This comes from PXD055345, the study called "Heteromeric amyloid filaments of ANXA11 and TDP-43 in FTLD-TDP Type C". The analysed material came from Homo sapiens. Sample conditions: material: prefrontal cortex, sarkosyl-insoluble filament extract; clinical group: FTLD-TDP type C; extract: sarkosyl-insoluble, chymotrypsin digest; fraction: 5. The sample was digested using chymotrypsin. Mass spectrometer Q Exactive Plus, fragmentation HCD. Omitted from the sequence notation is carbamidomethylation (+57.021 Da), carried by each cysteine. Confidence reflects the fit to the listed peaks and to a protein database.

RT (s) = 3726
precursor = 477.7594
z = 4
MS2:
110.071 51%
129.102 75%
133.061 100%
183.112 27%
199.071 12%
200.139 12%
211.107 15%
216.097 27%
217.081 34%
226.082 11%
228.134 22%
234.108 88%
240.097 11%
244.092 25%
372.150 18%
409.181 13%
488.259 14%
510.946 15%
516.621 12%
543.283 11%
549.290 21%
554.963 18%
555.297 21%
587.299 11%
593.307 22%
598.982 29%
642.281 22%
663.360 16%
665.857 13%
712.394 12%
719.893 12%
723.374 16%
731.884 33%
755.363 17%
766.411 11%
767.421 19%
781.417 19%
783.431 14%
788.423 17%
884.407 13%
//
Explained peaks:
  133.061 y1 +N
  234.108 y2 +T
  642.281 y6
  755.363 y7 +L
  884.407 y8 +E
  598.982 y16^3
  228.134 b2 +LN
  712.394 b6
  783.431 b7 +A
  719.893 b13^2
  788.423 b14^2 +H
  216.097 y2-H2O
  217.081 y2-NH3
  767.421 y14-H2O^2
  211.107 b2-NH3
  766.411 b7-NH3
  200.139 a2
  226.082 int(NE-H2O)
  244.092 int(NE)
  372.150 int(NEQ)
  409.181 int(GDHV)
  110.071 imm H
Hits:
1. LNEQVKAIKELGDHVTN - 90%
Precursor error: -1.4 ppm
Matched intensity: 61%
Bond coverage: 11 of 16
Observed mass: 1907.008 Da
Residues the ladder does not order: E3-K6, I8-K9, G12-D13